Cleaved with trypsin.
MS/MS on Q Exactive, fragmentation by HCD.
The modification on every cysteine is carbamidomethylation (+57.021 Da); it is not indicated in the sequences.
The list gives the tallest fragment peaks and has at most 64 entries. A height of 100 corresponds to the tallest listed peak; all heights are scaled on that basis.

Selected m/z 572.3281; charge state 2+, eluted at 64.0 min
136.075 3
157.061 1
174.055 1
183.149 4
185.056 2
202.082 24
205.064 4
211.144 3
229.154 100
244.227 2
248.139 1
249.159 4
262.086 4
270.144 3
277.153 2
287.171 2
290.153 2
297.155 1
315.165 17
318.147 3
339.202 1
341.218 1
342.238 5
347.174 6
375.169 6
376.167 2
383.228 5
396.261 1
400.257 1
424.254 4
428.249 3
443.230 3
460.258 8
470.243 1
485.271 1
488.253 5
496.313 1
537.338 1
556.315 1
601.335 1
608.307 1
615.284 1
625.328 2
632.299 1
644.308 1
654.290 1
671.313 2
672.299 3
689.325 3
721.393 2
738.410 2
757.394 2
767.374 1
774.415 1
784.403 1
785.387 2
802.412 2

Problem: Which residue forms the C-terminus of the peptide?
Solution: L/I = leucine or isoleucine.

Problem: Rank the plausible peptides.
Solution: SNLIGM[+15.9949]GILPL
Assignment confidence: 0.99

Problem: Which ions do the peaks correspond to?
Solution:
mz,ion
229.154,y2 +PL
342.238,y3 +L
202.082,b2 +SN
315.165,b3 +L
428.249,b4 +I
485.271,b5 +G
632.299,b6 +M[+15.9949]
689.325,b7 +G
802.412,b8 +I
211.144,y2-H2O
185.056,b2-NH3
297.155,b3-H2O
615.284,b6-NH3
625.328,b7-CH4SO
671.313,b7-H2O
672.299,b7-NH3
738.410,b8-CH4SO
784.403,b8-H2O
785.387,b8-NH3
287.171,a3
400.257,a4
774.415,a8
205.064,GM[+15.9949] internal
262.086,GM[+15.9949]G internal
318.147,IGM[+15.9949] internal
341.218,NLI internal
375.169,IGM[+15.9949]G internal